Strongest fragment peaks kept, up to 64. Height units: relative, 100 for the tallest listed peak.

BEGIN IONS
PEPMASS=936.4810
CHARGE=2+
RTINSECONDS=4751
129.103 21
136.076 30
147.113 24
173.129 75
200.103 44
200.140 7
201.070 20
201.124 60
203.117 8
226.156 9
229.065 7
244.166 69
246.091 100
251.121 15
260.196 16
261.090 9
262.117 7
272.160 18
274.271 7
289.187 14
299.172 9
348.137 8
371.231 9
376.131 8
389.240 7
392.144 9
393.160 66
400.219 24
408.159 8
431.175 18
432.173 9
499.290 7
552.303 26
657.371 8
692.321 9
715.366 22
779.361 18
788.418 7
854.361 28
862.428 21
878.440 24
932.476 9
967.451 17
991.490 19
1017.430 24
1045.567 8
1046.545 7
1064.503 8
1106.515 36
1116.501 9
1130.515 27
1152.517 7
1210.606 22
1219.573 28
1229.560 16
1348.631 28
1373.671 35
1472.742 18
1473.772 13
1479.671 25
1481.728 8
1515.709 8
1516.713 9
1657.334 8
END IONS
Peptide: SIAQVYFQFMHYLPK
Confidence: high
Alternative assignments: none in contention
PTMs: none; Calculated mass: 1870.9440 Da; Cleavages seen: 10 of 14; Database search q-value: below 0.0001
Fragment annotation: 147.113 = y(1) | 244.166 = y(2) | 657.371 = y(5) | 788.418 = y(6) | 1210.606 = y(9) | 1373.671 = y(10) | 1472.742 = y(11) | 201.124 = b(2) | 272.160 = b(3) | 400.219 = b(4) | 499.290 = b(5) | 1515.709 = b(12) | 129.103 = y(1)-H2O | 226.156 = y(2)-H2O | 173.129 = a(2) | 299.172 = AQV internal | 432.173 = MHY internal | 136.076 = immonium Y | 1516.713 = b(12) M+1
Probably mixed in: MNFMEIDEFYYELK (2+, m/z 936.42): 246.091 = b(2) | 260.196 = y(2) | 389.240 = y(3) | 393.160 = b(3) | 552.303 = y(4) | 715.366 = y(5) | 1348.631 = y(10) | 1479.671 = y(11)

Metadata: This sample is of Drosophila melanogaster origin. Sample details: material: flight muscle. For digestion, trypsin was used. The mass spectrometer used was Q Exactive HF, with HCD as the fragmentation method.